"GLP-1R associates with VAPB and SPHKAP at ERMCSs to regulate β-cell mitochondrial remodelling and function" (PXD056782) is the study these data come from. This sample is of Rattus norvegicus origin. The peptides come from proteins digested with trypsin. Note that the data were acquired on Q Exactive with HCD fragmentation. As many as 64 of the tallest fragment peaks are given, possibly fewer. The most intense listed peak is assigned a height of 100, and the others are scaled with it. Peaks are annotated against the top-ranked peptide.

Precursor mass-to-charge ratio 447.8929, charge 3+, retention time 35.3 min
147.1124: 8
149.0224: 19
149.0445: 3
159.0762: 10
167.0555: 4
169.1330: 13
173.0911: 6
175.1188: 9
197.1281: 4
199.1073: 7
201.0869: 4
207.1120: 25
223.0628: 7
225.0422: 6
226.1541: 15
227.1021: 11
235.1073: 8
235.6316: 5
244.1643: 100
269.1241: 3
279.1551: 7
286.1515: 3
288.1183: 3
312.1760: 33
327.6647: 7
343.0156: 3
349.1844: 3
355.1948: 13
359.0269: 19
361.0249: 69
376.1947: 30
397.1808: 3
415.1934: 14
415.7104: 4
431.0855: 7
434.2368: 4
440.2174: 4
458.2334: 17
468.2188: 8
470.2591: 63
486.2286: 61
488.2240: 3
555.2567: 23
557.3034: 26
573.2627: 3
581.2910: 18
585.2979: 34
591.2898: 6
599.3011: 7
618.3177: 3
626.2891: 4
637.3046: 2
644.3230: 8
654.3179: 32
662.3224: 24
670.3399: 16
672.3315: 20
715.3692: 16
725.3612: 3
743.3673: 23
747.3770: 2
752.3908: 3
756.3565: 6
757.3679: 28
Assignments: 147.11 (y1 +K), 244.16 (y2 +P), 470.26 (y4 +PE), 235.63 (y4++), 599.30 (y5 +E), 670.34 (y6 +A), 757.37 (y7 +S), 286.15 (b2 +ER), 415.19 (b3 +E), 486.23 (b4 +A), 585.30 (b5 +V), 672.33 (b6 +S), 743.37 (b7 +A), 226.15 (y2-H2O), 355.19 (y3-H2O), 581.29 (y5-H2O), 269.12 (b2-NH3), 397.18 (b3-H2O), 468.22 (b4-H2O), 235.11 (b4-NH3++), 654.32 (b6-H2O), 327.66 (b6-H2O++), 725.36 (b7-H2O), 458.23 (a4), 557.30 (a5), 715.37 (a7), 159.08 (int SA), 173.09 (int EA-CO), 199.11 (int EP-CO), 201.09 (int EA), 227.10 (int EP), 288.12 (int SAE)
Candidates:
  EREAVSAEPEPK (prob. 99%)
Theoretical neutral mass: 1340.6572 Da; Error: -0.3 ppm; From protein: ubiquitinyl hydrolase 1 (Otud4, A0ABK0LA32); Taxon: Rattus norvegicus; Neutral mass: 1340.657 Da; Residues whose order the peaks leave open: E1-R2, P9-E10